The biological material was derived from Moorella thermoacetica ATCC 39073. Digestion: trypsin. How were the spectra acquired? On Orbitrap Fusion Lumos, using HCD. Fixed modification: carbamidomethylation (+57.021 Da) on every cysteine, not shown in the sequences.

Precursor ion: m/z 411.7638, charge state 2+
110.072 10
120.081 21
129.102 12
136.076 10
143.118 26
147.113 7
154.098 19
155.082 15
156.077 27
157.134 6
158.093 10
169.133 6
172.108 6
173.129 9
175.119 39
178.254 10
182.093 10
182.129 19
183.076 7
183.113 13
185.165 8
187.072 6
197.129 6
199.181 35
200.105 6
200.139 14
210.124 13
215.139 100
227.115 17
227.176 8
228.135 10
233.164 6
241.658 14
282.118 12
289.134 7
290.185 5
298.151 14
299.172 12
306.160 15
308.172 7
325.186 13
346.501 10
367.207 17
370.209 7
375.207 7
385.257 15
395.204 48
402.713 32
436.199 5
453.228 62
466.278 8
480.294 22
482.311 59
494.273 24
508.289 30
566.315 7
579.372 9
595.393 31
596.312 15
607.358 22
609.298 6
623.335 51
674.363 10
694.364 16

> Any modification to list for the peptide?
No, nothing to report.

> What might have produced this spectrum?
QVLPPLR
Confidence in the match: 0.95
Other possibilities: none close

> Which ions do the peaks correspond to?
175.12 y1, 385.26 y3, 482.31 y4, 241.66 y4^2, 595.39 y5, 228.14 b2, 158.09 y1-NH3, 210.12 b2-H2O, 200.14 a2
Looks chimeric with: QAGIFMR/2 at m/z 411.72, with 200.11 b2, 306.16 y2, 370.21 b4, 453.23 y3, 566.32 y4, 623.34 y5